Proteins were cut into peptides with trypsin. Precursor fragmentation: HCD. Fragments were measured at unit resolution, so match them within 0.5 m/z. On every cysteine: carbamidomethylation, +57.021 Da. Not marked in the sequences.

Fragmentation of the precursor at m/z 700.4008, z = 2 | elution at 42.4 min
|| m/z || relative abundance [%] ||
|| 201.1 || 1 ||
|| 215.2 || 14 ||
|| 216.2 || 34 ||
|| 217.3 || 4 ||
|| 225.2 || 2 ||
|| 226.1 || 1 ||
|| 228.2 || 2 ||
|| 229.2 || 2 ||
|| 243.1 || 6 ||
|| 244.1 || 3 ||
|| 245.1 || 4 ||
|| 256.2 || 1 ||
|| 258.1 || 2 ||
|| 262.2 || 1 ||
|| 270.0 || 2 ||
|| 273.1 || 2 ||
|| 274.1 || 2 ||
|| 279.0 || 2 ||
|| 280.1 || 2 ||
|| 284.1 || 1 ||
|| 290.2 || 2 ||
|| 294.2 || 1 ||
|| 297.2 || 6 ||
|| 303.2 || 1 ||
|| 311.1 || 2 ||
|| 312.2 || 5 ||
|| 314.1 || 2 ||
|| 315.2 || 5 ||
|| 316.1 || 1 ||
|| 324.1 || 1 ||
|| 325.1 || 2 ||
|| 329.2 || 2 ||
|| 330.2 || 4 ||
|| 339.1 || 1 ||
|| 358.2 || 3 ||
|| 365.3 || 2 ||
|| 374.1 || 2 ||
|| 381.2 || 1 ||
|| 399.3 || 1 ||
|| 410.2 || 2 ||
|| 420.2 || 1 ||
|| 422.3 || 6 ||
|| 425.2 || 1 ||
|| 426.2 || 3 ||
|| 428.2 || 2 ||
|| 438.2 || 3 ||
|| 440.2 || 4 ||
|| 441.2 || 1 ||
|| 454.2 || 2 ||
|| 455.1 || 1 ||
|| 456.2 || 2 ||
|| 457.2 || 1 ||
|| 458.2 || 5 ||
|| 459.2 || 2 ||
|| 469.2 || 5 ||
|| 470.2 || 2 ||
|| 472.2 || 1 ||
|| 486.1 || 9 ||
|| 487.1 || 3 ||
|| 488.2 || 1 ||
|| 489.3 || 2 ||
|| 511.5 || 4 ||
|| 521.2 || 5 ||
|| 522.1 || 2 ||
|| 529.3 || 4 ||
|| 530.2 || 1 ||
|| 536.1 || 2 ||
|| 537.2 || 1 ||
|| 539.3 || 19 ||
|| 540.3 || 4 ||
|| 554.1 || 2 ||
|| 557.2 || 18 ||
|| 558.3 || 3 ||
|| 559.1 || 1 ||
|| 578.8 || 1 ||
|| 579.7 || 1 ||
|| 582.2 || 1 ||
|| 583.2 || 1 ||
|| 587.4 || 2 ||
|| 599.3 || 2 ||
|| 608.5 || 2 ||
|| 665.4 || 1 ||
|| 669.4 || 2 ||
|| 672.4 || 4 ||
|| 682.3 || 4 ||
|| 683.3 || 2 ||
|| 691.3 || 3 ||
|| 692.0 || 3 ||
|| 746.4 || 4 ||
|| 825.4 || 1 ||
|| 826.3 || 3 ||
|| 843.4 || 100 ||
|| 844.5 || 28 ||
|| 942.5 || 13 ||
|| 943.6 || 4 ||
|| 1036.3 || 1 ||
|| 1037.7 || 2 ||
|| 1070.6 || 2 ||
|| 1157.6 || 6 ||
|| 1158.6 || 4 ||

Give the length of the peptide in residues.
The peptide has 12 residues.

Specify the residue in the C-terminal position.
Arginine (R)

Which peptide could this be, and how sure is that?
1) EISKVPFLPVDR	almost certain, 99%

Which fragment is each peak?
843.4 is y(7), 844.5 is y(7) isotope, 539.3 is b(5)-H2O, 557.2 is b(5), 215.2 is a(2), 942.5 is y(8), 486.1 is y(4), 1157.6 is y(10), 243.1 is b(2), 422.3 is y(7)^2+, 469.2 is y(4)-NH3, 312.2 is b(3)-H2O, 458.2 is b(4), 529.3 is a(5), 330.2 is b(3), 943.6 is y(8) isotope, 1158.6 is y(10) isotope, 440.2 is b(4)-H2O, 746.4 is y(6), 487.1 is y(4) isotope, 558.3 is b(5) isotope, 826.3 is y(7)-NH3, 1070.6 is y(9), 599.3 is y(5), 470.2 is y(4)-NH3 isotope, 459.2 is b(4) isotope

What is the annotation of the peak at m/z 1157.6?
The peak at m/z 1157.6 is assigned to y(10), which represents the last 10 residues (SKVPFLPVDR), charge 1+.

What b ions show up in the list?
b2, b3, b4 and b5.

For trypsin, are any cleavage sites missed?
Number missed: 1, directly after K4.